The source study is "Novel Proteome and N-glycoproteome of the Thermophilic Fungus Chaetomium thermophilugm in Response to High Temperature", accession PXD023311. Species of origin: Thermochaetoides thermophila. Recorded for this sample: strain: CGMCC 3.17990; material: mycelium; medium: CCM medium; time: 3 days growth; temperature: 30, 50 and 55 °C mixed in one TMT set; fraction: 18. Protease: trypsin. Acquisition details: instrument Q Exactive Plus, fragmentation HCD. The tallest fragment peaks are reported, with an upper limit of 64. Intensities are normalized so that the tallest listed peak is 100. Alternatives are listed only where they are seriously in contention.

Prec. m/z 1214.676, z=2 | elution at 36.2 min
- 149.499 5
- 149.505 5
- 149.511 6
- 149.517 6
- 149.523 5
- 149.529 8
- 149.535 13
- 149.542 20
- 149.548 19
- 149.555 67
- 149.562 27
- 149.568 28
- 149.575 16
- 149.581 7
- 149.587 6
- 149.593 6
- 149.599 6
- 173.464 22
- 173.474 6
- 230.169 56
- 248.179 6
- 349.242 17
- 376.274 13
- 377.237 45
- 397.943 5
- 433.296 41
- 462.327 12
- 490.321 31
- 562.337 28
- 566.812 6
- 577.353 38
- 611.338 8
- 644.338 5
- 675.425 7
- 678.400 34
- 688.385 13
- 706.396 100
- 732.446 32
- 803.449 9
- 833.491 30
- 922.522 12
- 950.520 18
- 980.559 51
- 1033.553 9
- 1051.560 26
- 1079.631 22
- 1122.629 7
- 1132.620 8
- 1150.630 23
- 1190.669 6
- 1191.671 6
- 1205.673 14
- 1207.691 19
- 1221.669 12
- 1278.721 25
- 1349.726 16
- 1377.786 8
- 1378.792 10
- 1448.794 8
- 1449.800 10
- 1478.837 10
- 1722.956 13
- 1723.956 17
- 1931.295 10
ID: (tmt)-FLSQ(deam)PFTVAQVFTGIEGK(tmt)
Probability: 0.99
Mods: a TMT 6/10/11-plex tag on the N-terminus, deamidation on Q4 and a TMT 6/10/11-plex tag on K18
Chemical formula: C109[13C]8H180N22[15N]2O31
Calculated mass: 2427.3455 Da
Intensity explained: 73%
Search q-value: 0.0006
Protein match: ATP synthase subunit beta (CTHT_0006240, G0RYC9)
Position in protein: 455-472
Protein's organism: Chaetomium thermophilum
Order not shown by the fragments: none
Ion assignments: 706.396 b4 | 230.169 cleaved tag | 980.559 y7 | 377.237 b1 | 433.296 y2 | 577.353 b3 | 678.400 a4 | 732.446 y5 | 490.321 b2 | 833.491 y6 | 562.337 y3 | 1051.560 b7 | 1278.721 y10 | 1150.630 b8 | 1079.631 y8 | 1207.691 y9 | 950.520 b6 | 349.242 a1 | 1723.956 y14 M+1 | 1349.726 b10 | 1205.673 prec-H2O++ | 1722.956 y14 | 688.385 b4-H2O | 376.274 y1 | 462.327 a2 | 1221.669 b9 | 922.522 a6 | 1449.800 b11 M+1 | 1378.792 y11 M+1 | 1478.837 y12 | 803.449 b5 | 1033.553 b7-H2O | 1132.620 b8-H2O | 1448.794 b11 | 1377.786 y11 | 675.425 y4 | 1122.629 a8 | 1191.671 y9-NH3 M+1 | 1190.669 y9-NH3 | 644.338 PFTVAQ internal